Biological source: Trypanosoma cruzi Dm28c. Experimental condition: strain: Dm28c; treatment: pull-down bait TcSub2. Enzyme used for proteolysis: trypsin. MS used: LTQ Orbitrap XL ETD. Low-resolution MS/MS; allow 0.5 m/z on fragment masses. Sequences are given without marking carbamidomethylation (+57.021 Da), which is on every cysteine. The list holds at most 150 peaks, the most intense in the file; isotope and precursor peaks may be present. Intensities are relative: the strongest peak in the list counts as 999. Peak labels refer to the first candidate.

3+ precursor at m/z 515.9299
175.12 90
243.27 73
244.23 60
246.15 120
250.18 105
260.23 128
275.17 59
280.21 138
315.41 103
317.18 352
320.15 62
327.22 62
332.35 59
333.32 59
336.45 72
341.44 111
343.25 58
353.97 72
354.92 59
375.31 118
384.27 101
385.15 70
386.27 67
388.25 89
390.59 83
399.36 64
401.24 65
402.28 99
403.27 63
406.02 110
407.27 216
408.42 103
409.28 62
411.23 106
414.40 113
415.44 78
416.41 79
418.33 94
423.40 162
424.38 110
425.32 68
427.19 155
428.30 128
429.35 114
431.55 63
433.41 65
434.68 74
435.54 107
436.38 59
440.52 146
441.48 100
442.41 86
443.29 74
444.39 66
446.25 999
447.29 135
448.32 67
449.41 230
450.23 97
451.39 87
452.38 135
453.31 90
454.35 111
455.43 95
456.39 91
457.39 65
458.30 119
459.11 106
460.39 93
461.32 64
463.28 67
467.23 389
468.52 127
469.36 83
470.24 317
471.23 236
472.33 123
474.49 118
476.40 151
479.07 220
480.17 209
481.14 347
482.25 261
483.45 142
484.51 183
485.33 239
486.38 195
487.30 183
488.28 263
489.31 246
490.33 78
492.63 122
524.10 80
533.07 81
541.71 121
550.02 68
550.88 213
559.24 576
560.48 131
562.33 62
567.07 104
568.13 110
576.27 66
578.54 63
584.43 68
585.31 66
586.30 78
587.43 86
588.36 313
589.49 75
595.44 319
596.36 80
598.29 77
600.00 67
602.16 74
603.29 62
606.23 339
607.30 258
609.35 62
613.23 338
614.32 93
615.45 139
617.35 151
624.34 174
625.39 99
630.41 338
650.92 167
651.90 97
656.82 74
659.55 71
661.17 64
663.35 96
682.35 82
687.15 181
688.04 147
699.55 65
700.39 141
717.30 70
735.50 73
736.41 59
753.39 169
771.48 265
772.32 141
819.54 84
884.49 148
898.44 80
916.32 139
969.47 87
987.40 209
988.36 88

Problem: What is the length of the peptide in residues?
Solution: 14 amino acid residues.

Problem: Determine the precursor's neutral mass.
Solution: With 1.00728 as the proton mass, (m/z − 1.00728) × 3 = 1544.768 Da.

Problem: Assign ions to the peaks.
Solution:
175.12  y1 +R
246.15  y2 +A
317.18  y3 +A
446.25  y4 +E
559.24  y5 +L
630.41  y6 +A
467.23  y9++ +SSE
613.23  b5
916.32  b8 +SSE
987.40  b9 +A
550.88  b10++ +L
615.45  b11++ +E
650.92  b12++ +A
682.35  b6-H2O
606.23  b11-H2O++
447.29  y4 isotope
614.32  b5 isotope
988.36  b9 isotope

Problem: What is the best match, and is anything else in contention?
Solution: ELEQISSEALEAAR - high

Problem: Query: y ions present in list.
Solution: y1, y2, y3, y4, y5, y6 and y9.